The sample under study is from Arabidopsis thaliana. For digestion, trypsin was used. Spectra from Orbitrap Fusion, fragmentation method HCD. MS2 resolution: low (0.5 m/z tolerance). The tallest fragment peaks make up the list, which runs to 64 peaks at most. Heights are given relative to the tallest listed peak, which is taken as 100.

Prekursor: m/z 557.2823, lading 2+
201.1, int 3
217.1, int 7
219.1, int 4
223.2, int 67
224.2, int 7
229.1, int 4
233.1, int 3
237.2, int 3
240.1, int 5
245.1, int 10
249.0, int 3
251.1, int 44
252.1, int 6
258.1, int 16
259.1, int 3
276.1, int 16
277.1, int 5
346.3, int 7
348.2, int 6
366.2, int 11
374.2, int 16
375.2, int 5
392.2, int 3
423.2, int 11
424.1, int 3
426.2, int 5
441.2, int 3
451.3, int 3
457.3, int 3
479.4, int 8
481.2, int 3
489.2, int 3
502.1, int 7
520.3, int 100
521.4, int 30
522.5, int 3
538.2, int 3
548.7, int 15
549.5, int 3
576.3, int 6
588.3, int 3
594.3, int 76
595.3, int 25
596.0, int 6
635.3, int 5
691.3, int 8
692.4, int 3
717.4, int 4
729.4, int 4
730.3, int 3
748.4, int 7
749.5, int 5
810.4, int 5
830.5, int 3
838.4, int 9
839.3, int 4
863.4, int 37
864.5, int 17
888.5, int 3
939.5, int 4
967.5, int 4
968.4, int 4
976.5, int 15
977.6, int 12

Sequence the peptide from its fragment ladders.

The precursor ion at m/z 557.2823 carries charge 2+, so its neutral mass is 1112.550 Da.

From a start of water plus a proton (19.018), the y ions read from the C-terminal end:
y2 276.1: +257.1 = a gap consistent with A + W, or E + K/Q, or R + T
y3 423.2: +147.1 = F
y4 520.3: +97.1 = P
y5 635.3: +115.0 = D
y6 748.4: +113.1 = L/I
y7 863.4: +115.0 = D
y8 976.5: +113.1 = L/I
From the end of the y ladder to the whole peptide (MH+): 137.1 = H

In the b series, reading runs from the N-terminus and begins at a proton (1.007):
b2 251.1: +250.1 = a gap consistent with C + F, or C + M(+15.99), or H + L/I, or S + Y
b3 366.2: +115.1 = D
b4 479.4: +113.2 = L/I
b5 594.3: +114.9 = D
b6 691.3: +97.0 = P
b7 838.4: +147.1 = F
b8 967.5: +129.1 = E
Spacing between the final b ion and MH+ minus water: 128.0 = K/Q

The peptide HIDLDPFEK is the match, with a theoretical mass of 1112.550 Da. Caveat: nothing in these steps tells L from I or K from Q.

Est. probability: 99%
Fragment assignments: 223.2 = a2, 233.1 = b2-H2O, 251.1 = b2, 258.1 = y2-H2O, 276.1 = y2, 348.2 = b3-H2O, 366.2 = b3, 423.2 = y3, 424.1 = y3 iso1, 451.3 = a4, 479.4 = b4, 520.3 = y4, 521.4 = y4 iso1, 576.3 = b5-H2O, 594.3 = b5, 595.3 = b5 iso1, 635.3 = y5, 691.3 = b6, 692.4 = b6 iso1, 748.4 = y6, 810.4 = a7, 838.4 = b7, 839.3 = b7 iso1, 863.4 = y7, 864.5 = y7 iso1, 967.5 = b8, 976.5 = y8, 977.6 = y8 iso1